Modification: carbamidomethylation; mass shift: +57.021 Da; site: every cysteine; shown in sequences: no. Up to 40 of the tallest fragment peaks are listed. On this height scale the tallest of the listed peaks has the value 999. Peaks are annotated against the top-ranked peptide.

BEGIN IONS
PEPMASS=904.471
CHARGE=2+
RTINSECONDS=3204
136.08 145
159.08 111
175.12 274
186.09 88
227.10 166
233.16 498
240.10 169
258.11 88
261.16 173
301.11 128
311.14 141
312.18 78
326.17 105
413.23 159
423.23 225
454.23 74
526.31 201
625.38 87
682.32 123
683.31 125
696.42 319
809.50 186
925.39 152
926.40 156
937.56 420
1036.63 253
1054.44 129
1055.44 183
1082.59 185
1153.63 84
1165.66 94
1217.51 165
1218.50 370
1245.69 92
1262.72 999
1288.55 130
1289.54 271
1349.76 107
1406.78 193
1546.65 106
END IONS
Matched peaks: {"y1 +R": 175.12, "y2 +H": 312.18, "y3 +T": 413.23, "y4 +L": 526.31, "y5 +V": 625.38, "y6 +A": 696.42, "y7 +I": 809.50, "y8 +Q": 937.56, "y9 +V": 1036.63, "y10 +E": 1165.66, "y11 +P": 1262.72, "y12 +S": 1349.76, "y13 +G": 1406.78, "b2 +AN": 186.09, "b3 +D": 301.11, "y11-17": 1245.69, "internal-TG": 159.08, "internal-PE": 227.10, "internal-PEV": 326.17, "internal-PEVQ": 454.23}
Proposed peptide: ANDTGSPEVQIAVLTHR
Reliability: 0.99
Could also be: nothing close
Share of listed intensity explained: 53%
Bonds covered: 15 of 16
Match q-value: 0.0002
Residues the ladder does not order: A1-N2

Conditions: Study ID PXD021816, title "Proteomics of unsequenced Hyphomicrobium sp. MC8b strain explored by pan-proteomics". The biological source of the sample is Hyphomicrobium sp. MC8b. The sample: strain: MC8b; material: cells; medium: mineral minimal medium; time: exponential phase; genome: PRJEB40967. Protease used: trypsin. Measured on Q Exactive HF.